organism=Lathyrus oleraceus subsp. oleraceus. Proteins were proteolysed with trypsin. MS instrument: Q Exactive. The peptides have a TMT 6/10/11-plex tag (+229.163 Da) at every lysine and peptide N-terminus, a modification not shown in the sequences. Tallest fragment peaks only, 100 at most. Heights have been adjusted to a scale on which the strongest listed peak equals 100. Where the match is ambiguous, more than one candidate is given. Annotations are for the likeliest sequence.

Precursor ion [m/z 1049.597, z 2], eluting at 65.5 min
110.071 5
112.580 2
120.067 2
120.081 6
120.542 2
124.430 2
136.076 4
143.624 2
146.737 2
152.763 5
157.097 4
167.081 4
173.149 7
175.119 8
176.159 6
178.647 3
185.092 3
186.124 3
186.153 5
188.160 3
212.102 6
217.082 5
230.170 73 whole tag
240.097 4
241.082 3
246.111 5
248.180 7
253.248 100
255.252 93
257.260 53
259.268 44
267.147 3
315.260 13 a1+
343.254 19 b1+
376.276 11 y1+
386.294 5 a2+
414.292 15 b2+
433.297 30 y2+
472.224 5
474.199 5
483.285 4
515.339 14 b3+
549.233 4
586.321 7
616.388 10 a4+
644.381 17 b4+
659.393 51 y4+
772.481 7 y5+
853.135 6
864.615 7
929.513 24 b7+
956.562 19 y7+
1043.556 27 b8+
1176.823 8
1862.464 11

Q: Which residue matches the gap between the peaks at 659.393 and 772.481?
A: Here the gap is 113.088, a match for leucine or isoleucine (L/I) with its residue mass of 113.084.

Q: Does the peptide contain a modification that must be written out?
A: No, nothing to report.

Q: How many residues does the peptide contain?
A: Length: 16 residues.

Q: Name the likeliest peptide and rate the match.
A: LATELGDNVPSLPEGK, 99%

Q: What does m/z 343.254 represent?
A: Ion: b1+. m/z: 343.254. Corresponds to the first residue (L), charge 1+.

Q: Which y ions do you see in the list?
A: y1, y2, y4, y5 and y7.